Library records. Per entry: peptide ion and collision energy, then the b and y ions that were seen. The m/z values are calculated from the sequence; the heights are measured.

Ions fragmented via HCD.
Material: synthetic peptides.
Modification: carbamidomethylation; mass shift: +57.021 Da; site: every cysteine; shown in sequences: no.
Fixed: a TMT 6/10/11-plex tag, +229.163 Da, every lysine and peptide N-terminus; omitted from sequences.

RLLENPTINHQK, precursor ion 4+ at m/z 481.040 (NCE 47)
(193.639 13) "b1++"
(250.181 3) "b2++"
(306.723 6) "b3++"
(321.200 7) "y3++"
(371.245 40) "b4++"
(376.276 72) "y1"
(386.271 12) "b1"
(428.266 100) "b5++"
(473.275 2) "b10+++"
(499.355 2) "b2"
(504.334 52) "y2"
(527.316 25) "b7++"
(583.858 2) "b8++"
(612.439 4) "b3"
(640.880 4) "b9++"
(641.393 9) "y3"
(741.482 13) "b4"
(755.436 2) "y4"
(855.525 24) "b5"
(1053.625 3) "b7"
(1280.752 1) "b9"

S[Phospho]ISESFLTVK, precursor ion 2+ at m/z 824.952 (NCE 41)
(376.276 100) "y1"
(397.169 21) "b1"
(475.344 31) "y2"
(576.392 37) "y3"
(689.476 14) "y4"
(836.544 4) "y5"
(923.576 8) "y6"
(1139.651 6) "y8"

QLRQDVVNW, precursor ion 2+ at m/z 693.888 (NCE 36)
(205.097 7) "y1"
(319.140 7) "y2"
(358.229 9) "b1"
(378.240 2) "b4++"
(435.753 100) "b5++"
(471.313 8) "b2"
(485.288 24) "b6++"
(534.822 17) "b7++"
(591.843 28) "b8++"
(627.414 3) "b3"
(870.500 33) "b5"
(916.464 2) "y7"
(969.568 17) "b6"
(1029.548 7) "y8"
(1068.636 11) "b7"
(1182.679 9) "b8"

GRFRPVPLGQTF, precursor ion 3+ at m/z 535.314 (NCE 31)
(166.086 54) "y1"
(222.150 1) "b2++"
(267.134 28) "y2"
(373.735 3) "b4++"
(422.261 1) "b5++"
(471.795 7) "b6++"
(520.322 7) "b7++"
(576.864 18) "b8++"
(605.375 54) "b9++"
(662.351 2) "y6"
(669.404 100) "b10++"
(719.928 32) "b11++"
(746.462 1) "b4"

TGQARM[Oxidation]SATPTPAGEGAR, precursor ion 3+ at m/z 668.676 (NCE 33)
(303.178 100) "y3"
(657.331 100) "y7"
(674.348 50) "b11++"
(851.425 50) "b15++"
(855.432 100) "y9"

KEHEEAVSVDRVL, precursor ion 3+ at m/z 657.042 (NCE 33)
(132.102 14) "y1"
(231.170 7) "y2"
(294.218 14) "b1++"
(358.739 64) "b2++"
(387.271 57) "y3"
(427.268 57) "b3++"
(491.790 71) "b4++"
(502.298 7) "y4"
(556.311 86) "b5++"
(587.428 14) "b1"
(591.830 57) "b6++"
(601.367 14) "y5"
(627.328 43) "y11++"
(641.364 100) "b7++"
(684.880 29) "b8++"
(688.399 43) "y6"
(787.467 21) "y7"
(791.927 64) "b10++"
(858.504 29) "y8"
(987.547 29) "y9"
(1116.589 14) "y10"
(1253.648 14) "y11"

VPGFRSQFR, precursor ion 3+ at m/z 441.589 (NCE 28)
(175.119 45) "y1"
(269.143 9) "y4++"
(322.187 16) "y2"
(329.239 83) "b1"
(393.745 43) "b5++"
(437.261 13) "b6++"
(450.246 17) "y3"
(483.313 80) "b3"
(497.764 100) "y8++"
(501.290 60) "b7++"
(537.278 72) "y4"
(574.824 61) "b8++"
(630.381 18) "b4"

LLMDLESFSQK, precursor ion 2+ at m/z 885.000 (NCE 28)
(343.254 75) "b1"
(376.276 36) "y1"
(456.338 57) "b2"
(504.334 18) "y2"
(587.379 28) "b3"
(591.366 35) "y3"
(702.406 100) "b4"
(738.435 19) "y4"
(815.490 24) "b5"
(825.467 47) "y5"
(944.532 39) "b6"
(954.509 31) "y6"
(1031.564 18) "b7"
(1067.593 69) "y7"
(1178.633 10) "b8"
(1182.620 30) "y8"
(1265.665 9) "b9"
(1313.661 39) "y9"
(1393.724 8) "b10"
(1426.745 43) "y10"